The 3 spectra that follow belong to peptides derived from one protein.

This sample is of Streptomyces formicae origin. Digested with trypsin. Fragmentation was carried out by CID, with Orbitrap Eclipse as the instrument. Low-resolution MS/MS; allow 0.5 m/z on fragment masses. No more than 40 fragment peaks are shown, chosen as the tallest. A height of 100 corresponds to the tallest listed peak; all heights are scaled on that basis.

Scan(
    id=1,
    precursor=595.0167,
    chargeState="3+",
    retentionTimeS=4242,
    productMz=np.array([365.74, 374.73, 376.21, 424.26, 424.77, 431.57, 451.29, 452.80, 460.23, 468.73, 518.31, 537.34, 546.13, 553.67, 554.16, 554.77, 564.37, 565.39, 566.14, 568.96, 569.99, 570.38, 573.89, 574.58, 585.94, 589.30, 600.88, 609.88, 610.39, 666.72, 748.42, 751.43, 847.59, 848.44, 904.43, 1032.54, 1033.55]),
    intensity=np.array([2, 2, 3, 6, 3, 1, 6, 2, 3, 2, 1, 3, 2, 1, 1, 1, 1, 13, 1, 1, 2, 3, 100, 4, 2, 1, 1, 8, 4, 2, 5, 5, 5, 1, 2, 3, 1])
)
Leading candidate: (+304.21)-LSATAVGQWNK(+304.21)
Match confidence: firm
Not ruled out: n/a
Peak annotations: 374.73 -> b5^2, 376.21 -> y3^2, 424.26 -> b6^2, 451.29 -> y1, 452.80 -> b7^2, 565.39 -> y2, 609.88 -> b9^2, 748.42 -> b5, 751.43 -> y3, 847.59 -> b6, 848.44 -> b6+i, 1032.54 -> b8, 1033.55 -> b8+i

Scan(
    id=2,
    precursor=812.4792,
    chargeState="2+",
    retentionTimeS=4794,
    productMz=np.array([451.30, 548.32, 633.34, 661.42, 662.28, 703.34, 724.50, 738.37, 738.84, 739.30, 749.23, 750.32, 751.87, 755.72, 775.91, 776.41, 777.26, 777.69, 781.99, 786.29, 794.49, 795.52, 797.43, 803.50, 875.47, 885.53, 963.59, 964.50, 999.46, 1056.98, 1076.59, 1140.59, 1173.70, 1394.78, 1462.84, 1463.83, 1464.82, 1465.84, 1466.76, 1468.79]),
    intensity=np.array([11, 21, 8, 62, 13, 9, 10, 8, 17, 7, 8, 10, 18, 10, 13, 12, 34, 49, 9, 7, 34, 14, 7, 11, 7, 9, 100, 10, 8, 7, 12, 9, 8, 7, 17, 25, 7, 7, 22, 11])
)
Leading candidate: (+304.21)-GWIPAAC(+57.02)LK(+304.21)
Match confidence: firm
Not ruled out: n/a
Peak annotations: 451.30 -> y1, 548.32 -> b2, 633.34 -> a3, 661.42 -> b3, 662.28 -> b3+i, 724.50 -> y3, 795.52 -> y4, 803.50 -> parent-H2O^2, 963.59 -> y6, 964.50 -> y6+i, 1076.59 -> y7, 1173.70 -> b8

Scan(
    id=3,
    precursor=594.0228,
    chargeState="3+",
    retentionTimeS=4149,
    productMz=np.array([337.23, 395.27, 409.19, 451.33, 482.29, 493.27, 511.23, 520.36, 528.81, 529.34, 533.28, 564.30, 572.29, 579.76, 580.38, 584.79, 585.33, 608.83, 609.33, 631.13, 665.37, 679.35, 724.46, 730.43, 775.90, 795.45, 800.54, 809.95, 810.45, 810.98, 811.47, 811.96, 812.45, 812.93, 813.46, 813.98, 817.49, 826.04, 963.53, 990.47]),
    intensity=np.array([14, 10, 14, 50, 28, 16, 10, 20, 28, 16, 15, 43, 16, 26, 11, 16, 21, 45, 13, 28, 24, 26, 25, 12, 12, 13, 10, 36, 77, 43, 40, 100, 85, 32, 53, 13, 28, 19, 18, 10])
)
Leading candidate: (+304.21)-RGWIPAAC(+57.02)LK(+304.21)
Match confidence: firm
Not ruled out: n/a
Peak annotations: 409.19 -> b4^2, 451.33 -> y1, 482.29 -> y6^2, 493.27 -> b6^2, 528.81 -> b7^2, 564.30 -> y2, 608.83 -> b8^2, 665.37 -> b9^2, 724.46 -> y3, 795.45 -> y4, 800.54 -> b4-NH3, 817.49 -> b4, 963.53 -> y6

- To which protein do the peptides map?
  Secreted protein (KY5_5677c, A0A291QGY2).

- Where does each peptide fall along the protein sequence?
  LSATAVGQWNK (57-67), RGWIPAACLK (106-115), GWIPAACLK (107-115).

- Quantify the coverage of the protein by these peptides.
  21 of 117 amino acid residues (18%).